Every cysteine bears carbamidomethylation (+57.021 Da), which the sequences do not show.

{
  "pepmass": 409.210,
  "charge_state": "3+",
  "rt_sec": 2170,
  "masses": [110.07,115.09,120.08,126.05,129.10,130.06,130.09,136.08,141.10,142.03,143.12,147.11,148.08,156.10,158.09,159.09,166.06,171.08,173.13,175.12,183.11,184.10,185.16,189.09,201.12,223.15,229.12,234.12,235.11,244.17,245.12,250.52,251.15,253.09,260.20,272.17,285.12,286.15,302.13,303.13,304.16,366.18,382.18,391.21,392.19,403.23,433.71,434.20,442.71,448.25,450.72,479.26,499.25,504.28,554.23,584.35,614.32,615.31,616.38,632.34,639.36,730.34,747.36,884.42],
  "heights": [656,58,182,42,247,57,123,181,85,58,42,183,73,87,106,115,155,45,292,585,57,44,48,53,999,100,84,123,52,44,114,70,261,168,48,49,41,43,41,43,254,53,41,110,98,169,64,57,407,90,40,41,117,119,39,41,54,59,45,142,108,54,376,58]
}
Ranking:
1. DLIHDQTVER - 99%
Chemical formula: C51H84N16O19 | Calculated monoisotopic mass: 1224.6099 Da | Cleavages seen: 8 of 9 | Measured neutral mass: 1224.608 Da | Stretches of unproven order: D1-L2
Ions assigned:
m/z 110.07: imm H
m/z 158.09: y_1-NH3
m/z 175.12: y_1
m/z 201.12: a_2
m/z 223.15: internal IH-CO
m/z 229.12: b_2
m/z 251.15: internal IH
m/z 253.09: internal HD
m/z 286.15: y_2-H2O
m/z 304.16: y_2
m/z 366.18: internal IHD
m/z 403.23: y_3
m/z 433.71: y_7-H2O(2+)
m/z 434.20: y_7-NH3(2+)
m/z 442.71: y_7(2+)
m/z 479.26: b_4
m/z 499.25: y_8(2+)
m/z 504.28: y_4
m/z 614.32: y_5-H2O
m/z 615.31: y_5-NH3
m/z 632.34: y_5
m/z 730.34: y_6-NH3
m/z 747.36: y_6
m/z 884.42: y_7

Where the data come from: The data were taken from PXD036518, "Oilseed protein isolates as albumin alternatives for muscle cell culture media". Sample conditions: organism: Brassica napus; material: rapeseed protein isolate; extract: alkaline extraction, acid precipitation, soluble at pH 7.2, ultrafiltration 3 kDa. Proteolysis: trypsin. Setup: Orbitrap Exploris 480, HCD.